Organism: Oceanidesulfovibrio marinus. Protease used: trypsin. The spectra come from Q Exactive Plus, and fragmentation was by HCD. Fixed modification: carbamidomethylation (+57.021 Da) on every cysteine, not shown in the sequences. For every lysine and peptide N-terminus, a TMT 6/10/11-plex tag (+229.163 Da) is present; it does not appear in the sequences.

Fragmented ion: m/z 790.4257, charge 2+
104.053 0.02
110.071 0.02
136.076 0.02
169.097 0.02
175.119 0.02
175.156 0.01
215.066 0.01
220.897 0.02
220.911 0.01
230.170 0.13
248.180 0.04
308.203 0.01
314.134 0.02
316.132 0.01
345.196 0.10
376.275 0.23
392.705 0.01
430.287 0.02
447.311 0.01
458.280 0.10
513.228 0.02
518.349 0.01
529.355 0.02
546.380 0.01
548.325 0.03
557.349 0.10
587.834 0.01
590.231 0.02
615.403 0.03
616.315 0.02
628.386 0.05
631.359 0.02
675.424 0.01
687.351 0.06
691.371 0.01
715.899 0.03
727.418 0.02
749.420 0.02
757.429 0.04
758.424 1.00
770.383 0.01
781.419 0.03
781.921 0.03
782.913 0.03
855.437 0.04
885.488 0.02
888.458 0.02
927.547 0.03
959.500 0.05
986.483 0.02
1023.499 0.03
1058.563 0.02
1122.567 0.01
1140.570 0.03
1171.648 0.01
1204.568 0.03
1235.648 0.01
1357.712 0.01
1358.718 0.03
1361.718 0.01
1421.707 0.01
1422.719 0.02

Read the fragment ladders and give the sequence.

The uncharged mass of the precursor at m/z 790.4257 (2+) is 1578.837 Da.

In the y series, reading runs from the C-terminus and begins at water plus a proton (19.018):
y1 376.275: +357.257 = K(+229.16)
y3 548.325: +172.050 = a mass that would fit D + G
y? 1023.499: +475.174 = unidentified residues
y? 1122.567: +99.068 = V
y? 1235.648: +113.081 = L/I
Subtracting the last y ion from MH+: 344.20 = D with the terminal +229.16

b series, read from the N-terminus, beginning at a proton (1.007):
b1 345.196: +344.189 = D with the terminal +229.16
b2 458.280: +113.084 = L/I
b3 557.349: +99.069 = V
b4 628.386: +71.037 = A
b5 757.429: +129.043 = E
b6 885.488: +128.059 = Q
b? 1204.568: +319.080 = unidentified residues
Taking water and the last b ion from MH+ leaves 357.27 = K(+229.16)

Given the precursor mass, the b ion at 885.488 and the y ion at 548.325 break bonds that are 147.04 apart: M(+15.99)

Result: DLVAEQM(+15.99)<172.050>K, incomplete where a mass is shown. Leu and Ile weigh the same, so both are written L.

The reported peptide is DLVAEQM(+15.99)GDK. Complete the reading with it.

Gap 172.050 -> GD (172.048)
Calculated mass 1578.833 Da; observed 1578.837 Da.

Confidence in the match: confident
Assignments: M immonium = 104.053, whole tag = 230.170, b1 = 345.196, y1 = 376.275, a2 = 430.287, b2 = 458.280, a3 = 529.355, y3 = 548.325, b3 = 557.349, b4 = 628.386, y4-CH4SO = 631.359, b5 = 757.429, p-CH4SO 2+ = 758.424, p-H2O 2+ = 781.419, p-H2O 2+ isotope = 781.921, b6 = 885.488, y6-CH4SO = 888.458, y7-CH4SO = 959.500, y7 = 1023.499, y8-CH4SO = 1058.563, y8 = 1122.567, b9-CH4SO = 1140.570, y9-CH4SO = 1171.648, b9 = 1204.568, y9 = 1235.648